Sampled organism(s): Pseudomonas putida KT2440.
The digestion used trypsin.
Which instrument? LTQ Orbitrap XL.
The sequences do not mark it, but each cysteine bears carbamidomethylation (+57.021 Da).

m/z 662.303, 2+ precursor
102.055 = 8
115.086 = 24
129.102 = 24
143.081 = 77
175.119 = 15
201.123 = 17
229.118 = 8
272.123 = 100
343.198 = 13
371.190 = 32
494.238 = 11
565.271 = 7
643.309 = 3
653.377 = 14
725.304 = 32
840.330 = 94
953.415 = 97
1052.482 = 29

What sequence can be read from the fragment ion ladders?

Precursor record: m/z 662.303 | charge 2+ | neutral mass 1322.591 Da.

In the y series, reading runs from the C-terminus and begins at water plus a proton (19.018):
y1 175.119: +156.101 = R
y? 494.238: +319.119 = unidentified residues
y? 565.271: +71.033 = A
y? 725.304: +160.033 = C(+57.02)
y? 840.330: +115.026 = D
y? 953.415: +113.085 = L/I
y? 1052.482: +99.067 = V
What remains between the final y ion and the whole peptide (MH+)? 271.12 = a mass that would fit D + R

b series | from N-terminus | start H+ (1.007):
b2 143.081: +142.074 = a gap consistent with A + A
b3 272.123: +129.042 = E
b4 371.190: +99.067 = V

Together the steps give [142.074]EVLDCA[319.119]R, with each open stretch written as its mass. I and L are not distinguished.

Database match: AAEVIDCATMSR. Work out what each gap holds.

AA weighs 142.074, for the gap of 142.074.
TMS weighs 319.120, for the gap of 319.119.
Peptide mass: 1322.596 Da (calculated).

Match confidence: 99%
Fragment matches: {"immonium E": 102.055, "a2": 115.086, "b2": 143.081, "y1": 175.119, "EV-CO internal": 201.123, "EV internal": 229.118, "b3": 272.123, "a4": 343.198, "b4": 371.190, "y4": 494.238, "y5": 565.271, "y6": 725.304, "y7": 840.330, "y8": 953.415, "y9": 1052.482}